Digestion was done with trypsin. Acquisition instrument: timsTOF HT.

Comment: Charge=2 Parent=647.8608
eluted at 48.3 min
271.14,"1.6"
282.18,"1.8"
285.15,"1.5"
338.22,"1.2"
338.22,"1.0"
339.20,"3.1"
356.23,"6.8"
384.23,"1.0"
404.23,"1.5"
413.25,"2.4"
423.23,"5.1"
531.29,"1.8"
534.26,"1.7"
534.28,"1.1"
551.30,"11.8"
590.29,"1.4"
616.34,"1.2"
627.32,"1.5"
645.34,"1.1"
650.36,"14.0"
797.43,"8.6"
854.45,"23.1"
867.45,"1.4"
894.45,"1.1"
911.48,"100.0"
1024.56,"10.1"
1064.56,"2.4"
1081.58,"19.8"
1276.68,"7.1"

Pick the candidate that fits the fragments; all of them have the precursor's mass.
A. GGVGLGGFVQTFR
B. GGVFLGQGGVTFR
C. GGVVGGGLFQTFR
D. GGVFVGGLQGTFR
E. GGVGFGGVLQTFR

Selected: A, GGVGLGGFVQTFR. Ion matches (b and y): 11 for A, 3 for B, 3 for C, 2 for D and 5 for E.

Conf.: probable, 90%
Marked peaks:
y8 911.48
y7 854.45
y10 1081.58
y5 650.36
y4 551.30
y9 1024.56
y6 797.43
a5 356.23
y3 423.23
y10-NH3 1064.56
y4-NH3 534.26
b4 271.14
b8-H2O 627.32
GLGG internal 285.15
y8-NH3 894.45
b8 645.34
b5 384.23